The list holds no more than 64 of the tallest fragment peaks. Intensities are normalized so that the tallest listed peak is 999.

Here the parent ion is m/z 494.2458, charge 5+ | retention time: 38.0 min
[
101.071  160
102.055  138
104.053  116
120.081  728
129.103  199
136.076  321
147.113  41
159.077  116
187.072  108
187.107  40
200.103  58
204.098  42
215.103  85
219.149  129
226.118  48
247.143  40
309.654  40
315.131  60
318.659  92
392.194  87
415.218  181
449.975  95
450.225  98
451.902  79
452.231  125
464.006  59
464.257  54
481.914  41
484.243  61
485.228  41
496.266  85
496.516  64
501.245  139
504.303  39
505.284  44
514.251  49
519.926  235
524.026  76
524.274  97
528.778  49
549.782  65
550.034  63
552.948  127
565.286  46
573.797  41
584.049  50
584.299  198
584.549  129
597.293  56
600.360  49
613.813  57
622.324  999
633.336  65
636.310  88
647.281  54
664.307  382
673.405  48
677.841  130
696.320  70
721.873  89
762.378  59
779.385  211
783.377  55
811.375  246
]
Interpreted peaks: 633.34 [y6]; 762.38 [y7 +E]; 573.80 [y10++ +QQK]; 622.32 [y11++ +P]; 415.22 [y11+++]; 721.87 [y13++ +AQ]; 779.39 [y14++ +D]; 519.93 [y14+++]; 552.95 [y15+++ +V]; 501.25 [b4]; 664.31 [b5 +Y]; 811.38 [b6 +F]; 565.29 [y10-NH3++]; 613.81 [y11-NH3++]; 677.84 [y12-NH3++]; 647.28 [b5-NH3]; 101.07 [a1]; 636.31 [a5]; 783.38 [a6]; 159.08 [DA-CO internal]; 187.07 [DA internal]; 187.11 [VD-CO internal]; 200.10 [AQ internal]; 215.10 [VD internal]; 219.15 [FV-CO internal]; 226.12 [QP internal]; 247.14 [FV internal]; 315.13 [DAQ internal]; 102.06 [immonium E]; 120.08 [immonium F]; 136.08 [immonium Y]
Peptide call: QRESYFVDAQPQQKEEGSKGR (good, 90%)
Precursor error: +1.6 ppm
Bonds covered: 9 of 20
Residues whose order the peaks leave open: Q1-S4, A9-Q10, Q12-K14, E16-R21

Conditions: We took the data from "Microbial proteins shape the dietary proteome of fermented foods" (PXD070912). The sample: material: tempeh; extract: SDS lysate, S-Trap tryptic peptides. For digestion, trypsin was used. Spectra from Orbitrap Exploris 480, fragmentation method HCD.